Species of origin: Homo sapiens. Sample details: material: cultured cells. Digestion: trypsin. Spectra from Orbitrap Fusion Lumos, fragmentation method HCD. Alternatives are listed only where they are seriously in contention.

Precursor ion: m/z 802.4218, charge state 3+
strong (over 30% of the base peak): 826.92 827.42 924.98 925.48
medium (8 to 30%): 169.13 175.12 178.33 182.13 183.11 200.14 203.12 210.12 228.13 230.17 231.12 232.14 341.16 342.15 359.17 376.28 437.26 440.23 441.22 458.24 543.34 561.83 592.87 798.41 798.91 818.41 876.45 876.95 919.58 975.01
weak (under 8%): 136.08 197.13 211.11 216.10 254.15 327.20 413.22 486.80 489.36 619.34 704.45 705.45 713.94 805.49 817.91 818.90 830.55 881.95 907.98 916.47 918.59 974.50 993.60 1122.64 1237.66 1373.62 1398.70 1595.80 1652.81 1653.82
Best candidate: QVMVVPVGPTC[Carbamidomethyl]DEYAQK[TMT6plex]VR 99%
Monoisotopic mass: 2404.2446 Da | Share of listed intensity explained: 77% | Backbone bonds with an ion: 12 of 18 | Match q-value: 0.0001 | Precursor neutral mass: 2404.244 Da | Residues whose order the peaks leave open: Q1-V2, P9-C11, A15-V18
Ions assigned: imm(Y) (136.08); internal VP-CO (169.13); y1+ (175.12); internal VP (197.13); a2+ (200.14); internal VM-CO (203.12); b2-H2O+ (210.12); b2-NH3+ (211.11); b2+ (228.13); cleaved tag (230.17); internal VM (231.12); internal PVG (254.15); b3-H2O+ (341.16); b3-NH3+ (342.15); b3+ (359.17); b4-H2O+ (440.23); b4-NH3+ (441.22); b4+ (458.24); y7++ (561.83); y8++ (619.34); y11++ (798.41); y11++ 13C (798.91); y12-H2O++ (817.91); y12-NH3++ (818.41); y12++ (826.92); y12++ 13C (827.42); y5+ (830.55); y13++ (876.45); y13++ 13C (876.95); y14-NH3++ (916.47); y14++ (924.98); y14++ 13C (925.48); y15++ (974.50); y15++ 13C (975.01); y6+ (993.60); y7+ (1122.64); y8+ (1237.66); y11+ (1595.80); y12+ (1652.81); y12+ 13C (1653.82)